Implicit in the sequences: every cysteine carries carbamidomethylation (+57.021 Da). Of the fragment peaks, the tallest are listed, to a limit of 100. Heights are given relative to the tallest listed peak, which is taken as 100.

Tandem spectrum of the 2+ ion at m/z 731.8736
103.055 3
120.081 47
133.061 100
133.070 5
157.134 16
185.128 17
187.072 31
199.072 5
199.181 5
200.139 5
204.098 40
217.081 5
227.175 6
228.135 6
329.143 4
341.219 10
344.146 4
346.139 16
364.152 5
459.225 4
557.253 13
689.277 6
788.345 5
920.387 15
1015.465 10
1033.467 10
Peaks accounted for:
mz,ion
120.08,F immonium
133.06,y1
157.13,LA-CO internal
185.13,LA internal
187.07,y2-NH3
199.07,b2-H2O
199.18,LI-CO internal
200.14,NL-CO internal
204.10,y2
217.08,b2
227.18,LI internal
228.14,NL internal
329.14,DVN internal
341.22,NLI internal
344.15,LDD internal
346.14,b3-H2O
364.15,b3
459.23,b4-H2O
689.28,b6-H2O
788.35,b7-H2O
920.39,b8
1015.47,b9-H2O
1033.47,b9
Leading candidate: ESFLDDVNLILAN 99%
Modifications: none
Formula: C65H103N15O23
Calculated mass: 1461.7351 Da
Precursor error: -1.7 ppm
Intensity explained: 95%
Bond coverage: 6 of 12
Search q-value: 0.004
Observed mass: 1461.733 Da

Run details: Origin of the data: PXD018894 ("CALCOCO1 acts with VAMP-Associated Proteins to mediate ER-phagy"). Origin (species): Homo sapiens. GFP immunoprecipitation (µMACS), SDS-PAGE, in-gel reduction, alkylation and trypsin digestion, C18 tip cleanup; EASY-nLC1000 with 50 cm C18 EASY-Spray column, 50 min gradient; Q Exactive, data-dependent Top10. Conditions of this sample: strain: Flp-In T-REx HEK293; material: cell lysate; genotype: stable expression of EGFP-CALCOCO1; treatment: bait: EGFP-CALCOCO1; extract: GFP immunoprecipitate. The peptides result from digestion with trypsin. Acquired on Q Exactive with HCD.